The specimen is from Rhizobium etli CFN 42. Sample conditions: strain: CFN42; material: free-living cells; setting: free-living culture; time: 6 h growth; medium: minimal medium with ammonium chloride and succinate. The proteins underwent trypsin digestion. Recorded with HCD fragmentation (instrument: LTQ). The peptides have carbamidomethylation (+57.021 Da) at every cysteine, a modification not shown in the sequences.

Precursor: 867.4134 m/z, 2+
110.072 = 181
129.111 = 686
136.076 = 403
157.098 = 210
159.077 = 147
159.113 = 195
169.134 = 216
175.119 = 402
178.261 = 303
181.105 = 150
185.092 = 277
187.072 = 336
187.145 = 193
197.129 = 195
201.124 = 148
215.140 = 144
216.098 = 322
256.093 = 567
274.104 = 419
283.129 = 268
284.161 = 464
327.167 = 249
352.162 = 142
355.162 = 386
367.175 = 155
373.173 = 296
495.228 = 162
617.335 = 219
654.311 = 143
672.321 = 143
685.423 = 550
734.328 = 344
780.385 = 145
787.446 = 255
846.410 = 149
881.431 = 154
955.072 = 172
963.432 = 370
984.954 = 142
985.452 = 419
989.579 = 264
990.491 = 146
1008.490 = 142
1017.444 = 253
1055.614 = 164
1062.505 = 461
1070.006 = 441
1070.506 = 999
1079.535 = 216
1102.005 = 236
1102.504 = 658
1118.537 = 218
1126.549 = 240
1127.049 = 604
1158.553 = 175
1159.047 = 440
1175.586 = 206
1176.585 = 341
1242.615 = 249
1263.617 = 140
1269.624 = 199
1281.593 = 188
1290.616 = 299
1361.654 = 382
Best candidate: GESVADIVTQHWQTY, probability 99%
Modified residues: none
Formula: C77H112N20O26
Calculated monoisotopic mass: 1732.8057 Da
Explained intensity: 31%
Cleavages seen: 9 of 14
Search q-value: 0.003
Protein match: phosphoglucomutase (alpha-D-glucose-1,6-bisphosphate-dependent) (pgm, Q2K484)
Residues: 393-407
Neutral mass: 1732.812 Da
Peak assignments: 110.072 = immonium H | 136.076 = immonium Y | 159.077 = a(2) | 187.072 = b(2) | 256.093 = b(3)-H2O | 274.104 = b(3) | 283.129 = y(2) | 355.162 = b(4)-H2O | 367.175 = int(TQH) | 373.173 = b(4) | 654.311 = b(7)-H2O | 672.321 = b(7) | 734.328 = y(5) | 963.432 = y(7) | 1062.505 = y(8) | 1158.553 = y(9)-NH3 | 1175.586 = y(9) | 1290.616 = y(10) | 1361.654 = y(11)